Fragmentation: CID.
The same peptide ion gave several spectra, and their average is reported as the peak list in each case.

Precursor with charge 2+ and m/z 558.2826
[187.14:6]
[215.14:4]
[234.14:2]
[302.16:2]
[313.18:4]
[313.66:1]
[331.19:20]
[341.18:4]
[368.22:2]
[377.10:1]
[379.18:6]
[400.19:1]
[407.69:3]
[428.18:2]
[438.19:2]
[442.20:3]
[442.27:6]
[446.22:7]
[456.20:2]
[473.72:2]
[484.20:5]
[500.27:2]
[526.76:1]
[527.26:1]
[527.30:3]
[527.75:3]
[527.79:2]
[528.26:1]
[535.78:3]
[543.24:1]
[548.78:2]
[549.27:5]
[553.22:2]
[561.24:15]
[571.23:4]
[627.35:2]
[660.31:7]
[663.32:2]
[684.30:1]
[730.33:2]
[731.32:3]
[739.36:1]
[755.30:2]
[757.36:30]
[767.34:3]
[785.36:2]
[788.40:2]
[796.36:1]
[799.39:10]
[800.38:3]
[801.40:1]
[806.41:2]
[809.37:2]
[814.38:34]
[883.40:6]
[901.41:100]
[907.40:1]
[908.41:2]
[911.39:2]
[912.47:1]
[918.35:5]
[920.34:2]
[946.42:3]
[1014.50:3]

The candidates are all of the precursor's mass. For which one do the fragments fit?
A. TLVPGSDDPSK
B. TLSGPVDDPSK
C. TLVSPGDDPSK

B, i.e. TLSGPVDDPSK.

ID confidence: 0.99
Peaks accounted for:
a2	187.14
b2	215.14
y2	234.14
b3	302.16
y3-H2O	313.18
y3	331.19
b4-H2O	341.18
y7^2+	379.18
y8^2+	407.69
y9-H2O^2+	442.20
y4	446.22
y5-H2O	543.24
precursor-H2O^2+	549.27
y5	561.24
y6	660.31
y7-H2O	739.36
y7	757.36
b8-H2O	767.34
b8	785.36
y8-H2O	796.36
y8	814.38
y9-H2O	883.40
y9	901.41
y10	1014.50